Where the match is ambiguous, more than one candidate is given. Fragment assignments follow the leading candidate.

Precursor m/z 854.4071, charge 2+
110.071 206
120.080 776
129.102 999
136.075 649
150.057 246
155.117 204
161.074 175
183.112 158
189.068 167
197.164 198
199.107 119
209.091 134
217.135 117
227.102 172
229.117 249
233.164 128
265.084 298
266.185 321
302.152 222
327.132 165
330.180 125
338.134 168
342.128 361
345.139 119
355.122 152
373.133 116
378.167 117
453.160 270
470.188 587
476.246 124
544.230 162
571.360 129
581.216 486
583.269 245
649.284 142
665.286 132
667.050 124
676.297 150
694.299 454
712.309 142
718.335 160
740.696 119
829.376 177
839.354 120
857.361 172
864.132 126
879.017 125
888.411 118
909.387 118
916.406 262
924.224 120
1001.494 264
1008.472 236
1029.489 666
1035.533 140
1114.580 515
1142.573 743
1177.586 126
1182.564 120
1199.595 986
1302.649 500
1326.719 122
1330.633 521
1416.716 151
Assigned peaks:
* 150.057 = y1 +M
* 265.084 = y2 +D
* 378.167 = y3 +I
* 1035.533 = y9
* 345.139 = b3 +[+42.0106]-SNT
* 544.230 = b5 +QA
* 829.376 = b7 +ER
* 916.406 = b8 +S
* 1029.489 = b9 +I
* 1142.573 = b10 +I
* 1199.595 = b11 +G
* 1330.633 = b12 +M
* 327.132 = b3-H2O
* 1182.564 = b11-NH3
* 888.411 = a8
* 1001.494 = a9
* 1114.580 = a10
* 1302.649 = a12
* 302.152 = internal IGM
Possible peptides:
  [+42.0106]-SNTQAERSIIGMIDM | confident
Error: +1.7 ppm
Share of listed intensity explained: 38%
Bonds covered: 11 of 14
Stretches of unproven order: S1-T3, Q4-A5

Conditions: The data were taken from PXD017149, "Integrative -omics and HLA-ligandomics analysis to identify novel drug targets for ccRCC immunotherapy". Species of origin: Homo sapiens. Experimental condition: material: tumor tissue; clinical group: clear cell renal cell carcinoma; extract: HLA class II peptides (Tü39 and L243 immunoprecipitation). The samples were not digested with a protease. The instrument in this experiment was LTQ Orbitrap; ions were fragmented by HCD.